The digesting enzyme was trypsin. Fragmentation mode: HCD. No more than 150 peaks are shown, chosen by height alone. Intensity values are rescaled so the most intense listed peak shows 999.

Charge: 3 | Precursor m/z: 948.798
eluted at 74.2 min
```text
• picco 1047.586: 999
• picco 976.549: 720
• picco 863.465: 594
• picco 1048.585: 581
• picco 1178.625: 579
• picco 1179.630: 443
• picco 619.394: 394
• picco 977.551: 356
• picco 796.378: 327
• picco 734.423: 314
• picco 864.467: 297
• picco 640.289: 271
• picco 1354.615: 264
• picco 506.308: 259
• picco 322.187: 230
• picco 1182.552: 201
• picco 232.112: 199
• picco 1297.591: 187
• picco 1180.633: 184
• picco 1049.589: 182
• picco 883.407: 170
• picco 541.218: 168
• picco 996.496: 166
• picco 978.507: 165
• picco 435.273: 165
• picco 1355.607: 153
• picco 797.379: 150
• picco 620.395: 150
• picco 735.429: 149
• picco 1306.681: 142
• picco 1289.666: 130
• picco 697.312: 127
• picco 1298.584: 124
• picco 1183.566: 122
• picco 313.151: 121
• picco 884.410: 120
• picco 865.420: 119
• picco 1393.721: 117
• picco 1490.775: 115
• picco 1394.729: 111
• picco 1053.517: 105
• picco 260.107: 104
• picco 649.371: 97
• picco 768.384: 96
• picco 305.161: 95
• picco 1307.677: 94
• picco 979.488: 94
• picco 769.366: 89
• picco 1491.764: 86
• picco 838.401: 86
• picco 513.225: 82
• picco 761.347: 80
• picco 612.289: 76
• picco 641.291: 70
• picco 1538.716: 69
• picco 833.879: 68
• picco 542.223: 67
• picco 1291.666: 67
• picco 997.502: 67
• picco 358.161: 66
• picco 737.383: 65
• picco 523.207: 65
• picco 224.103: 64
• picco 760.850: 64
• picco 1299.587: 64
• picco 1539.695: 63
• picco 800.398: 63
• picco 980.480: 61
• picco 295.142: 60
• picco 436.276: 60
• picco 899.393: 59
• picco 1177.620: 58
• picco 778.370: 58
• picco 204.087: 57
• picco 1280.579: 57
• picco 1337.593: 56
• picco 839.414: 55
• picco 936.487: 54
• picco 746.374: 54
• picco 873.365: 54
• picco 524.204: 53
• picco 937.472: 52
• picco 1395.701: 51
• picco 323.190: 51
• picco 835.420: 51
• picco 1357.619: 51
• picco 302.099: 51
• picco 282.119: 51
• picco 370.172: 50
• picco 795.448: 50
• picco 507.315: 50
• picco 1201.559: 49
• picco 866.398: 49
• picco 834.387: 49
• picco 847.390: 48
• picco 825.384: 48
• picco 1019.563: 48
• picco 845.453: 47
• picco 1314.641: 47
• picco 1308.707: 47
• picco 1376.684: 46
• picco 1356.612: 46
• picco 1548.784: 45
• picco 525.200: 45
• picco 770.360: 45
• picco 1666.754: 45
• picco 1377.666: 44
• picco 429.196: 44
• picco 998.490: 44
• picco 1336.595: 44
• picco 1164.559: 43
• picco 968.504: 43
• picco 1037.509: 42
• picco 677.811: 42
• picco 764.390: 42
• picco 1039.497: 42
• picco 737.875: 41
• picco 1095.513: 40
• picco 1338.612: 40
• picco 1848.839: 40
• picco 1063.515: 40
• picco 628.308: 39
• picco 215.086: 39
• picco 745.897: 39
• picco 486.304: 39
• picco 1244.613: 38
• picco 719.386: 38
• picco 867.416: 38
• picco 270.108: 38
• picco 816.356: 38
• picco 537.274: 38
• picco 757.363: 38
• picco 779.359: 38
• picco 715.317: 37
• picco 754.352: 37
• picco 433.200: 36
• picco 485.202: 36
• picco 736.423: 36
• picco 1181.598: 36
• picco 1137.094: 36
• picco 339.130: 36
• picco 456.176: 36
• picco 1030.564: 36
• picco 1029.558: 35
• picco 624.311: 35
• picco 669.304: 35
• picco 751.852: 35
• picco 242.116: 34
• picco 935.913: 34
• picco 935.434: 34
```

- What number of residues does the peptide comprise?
  The peptide is 27 residues long.

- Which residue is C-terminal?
  Arginine (R).

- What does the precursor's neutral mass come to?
  It is 2843.372 Da, since (m/z − 1.00728) × 3 gives that value.

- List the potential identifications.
  C[Carbamidomethyl]VGSHVGVSIGEDGPSQMALEDLAIFR
Probability correct: 99%

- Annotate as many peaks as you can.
  m/z 322.19: y_2+
m/z 435.27: y_3+
m/z 506.31: y_4+
m/z 619.39: y_5+
m/z 734.42: y_6+
m/z 863.47: y_7+
m/z 976.55: y_8+
m/z 1047.59: y_9+
m/z 1178.63: y_10+
m/z 1306.68: y_11+
m/z 1393.72: y_12+
m/z 1490.78: y_13+
m/z 745.90: y_13++
m/z 260.11: b_2+
m/z 541.22: b_5+
m/z 640.29: b_6+
m/z 697.31: b_7+
m/z 796.38: b_8+
m/z 883.41: b_9+
m/z 996.50: b_10+
m/z 1053.52: b_11+
m/z 1182.55: b_12+
m/z 1297.59: b_13+
m/z 1354.62: b_14+
m/z 677.81: b_14++
m/z 1666.75: b_17+
m/z 833.88: b_17++
m/z 899.39: b_18++
m/z 305.16: y_2-NH3+
m/z 845.45: y_7-H2O+
m/z 1030.56: y_9-NH3+
m/z 1289.67: y_11-NH3+
m/z 1376.68: y_12-NH3+
m/z 737.38: y_13-NH3++
m/z 523.21: b_5-H2O+
m/z 778.37: b_8-H2O+
m/z 433.20: b_9-H2O++
m/z 1164.56: b_12-H2O+
m/z 1336.60: b_14-H2O+
m/z 760.85: b_16-H2O++
m/z 232.11: a_2+
m/z 513.23: a_5+
m/z 768.38: a_8+
m/z 968.50: a_10+
m/z 224.10: int GPS-H2O
m/z 242.12: int GPS
m/z 270.11: int DGP
m/z 282.12: int GSH
m/z 295.14: int PSQ-H2O
m/z 302.10: int GED
m/z 313.15: int PSQ
m/z 358.16: int LED
m/z 370.17: int GPSQ
m/z 429.20: int ALED
m/z 323.19: y_2+ M+1
m/z 436.28: y_3+ M+1
m/z 507.32: y_4+ M+1
m/z 542.22: b_5+ M+1
m/z 620.40: y_5+ M+1
m/z 641.29: b_6+ M+1
m/z 735.43: y_6+ M+1
m/z 761.35: b_16-H2O++ M+1
m/z 797.38: b_8+ M+1
m/z 834.39: b_17++ M+1
m/z 864.47: y_7+ M+1
m/z 884.41: b_9+ M+1
m/z 977.55: y_8+ M+1
m/z 997.50: b_10+ M+1
m/z 1048.59: y_9+ M+1
m/z 1049.59: y_9+ M+2
m/z 1179.63: y_10+ M+1
m/z 1180.63: y_10+ M+2
m/z 1183.57: b_12+ M+1
m/z 1298.58: b_13+ M+1
m/z 1299.59: b_13+ M+2
m/z 1307.68: y_11+ M+1
m/z 1337.59: b_14-H2O+ M+1
m/z 1355.61: b_14+ M+1
m/z 1356.61: b_14+ M+2
m/z 1357.62: b_14+ M+3
m/z 1394.73: y_12+ M+1